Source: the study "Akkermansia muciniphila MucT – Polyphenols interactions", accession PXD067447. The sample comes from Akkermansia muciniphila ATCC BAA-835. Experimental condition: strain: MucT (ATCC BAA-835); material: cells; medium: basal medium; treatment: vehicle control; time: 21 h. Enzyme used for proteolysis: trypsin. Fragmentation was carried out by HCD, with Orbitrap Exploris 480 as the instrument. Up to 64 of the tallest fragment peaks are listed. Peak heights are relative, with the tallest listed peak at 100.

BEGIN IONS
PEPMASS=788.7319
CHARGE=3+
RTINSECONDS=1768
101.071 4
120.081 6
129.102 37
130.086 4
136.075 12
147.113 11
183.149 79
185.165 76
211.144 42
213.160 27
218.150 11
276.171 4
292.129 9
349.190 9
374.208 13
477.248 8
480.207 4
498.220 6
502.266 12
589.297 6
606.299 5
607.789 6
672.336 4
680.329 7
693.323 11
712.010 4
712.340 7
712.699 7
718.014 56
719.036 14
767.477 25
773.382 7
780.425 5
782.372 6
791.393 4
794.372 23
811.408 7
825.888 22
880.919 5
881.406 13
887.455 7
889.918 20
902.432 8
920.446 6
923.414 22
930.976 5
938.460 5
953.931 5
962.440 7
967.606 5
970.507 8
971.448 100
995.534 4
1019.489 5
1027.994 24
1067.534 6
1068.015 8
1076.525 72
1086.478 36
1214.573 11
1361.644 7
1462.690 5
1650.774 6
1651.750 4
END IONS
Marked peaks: 147.113 y1, 218.150 y2, 349.190 y3, 477.248 y4, 693.323 y6, 794.372 y7, 923.414 y8, 1086.478 y9, 1214.573 y10, 607.789 y10 2+, 1361.644 y11, 1462.690 y12, 782.372 y13 2+, 1650.774 y14, 825.888 y14 2+, 889.918 y15 2+, 971.448 y16 2+, 1027.994 y17 2+, 1076.525 y18 2+, 718.014 y18 3+, 213.160 b2, 129.102 y1-H2O, 130.086 y1-NH3, 880.919 y15-H2O 2+, 881.406 y15-NH3 2+, 962.440 y16-H2O 2+, 185.165 a2, 183.149 int LP-CO, 211.144 int LP, 276.171 int FK, 292.129 int YQ, 374.208 int PIY, 480.207 int YQST, 502.266 int PIYQ, 589.297 int PIYQS, 101.071 imm(Q), 120.081 imm(F), 136.075 imm(Y)
Proposed peptide: VLPIYQSTTFKYETSEQMAK, probability 99%
Calculated monoisotopic mass: 2363.1719 Da; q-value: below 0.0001; From protein: O-acetylhomoserine/O-acetylserine sulfhydrylase (Amuc_0790, B2UQ89); Protein's organism: Akkermansia muciniphila; Measured neutral mass: 2363.174 Da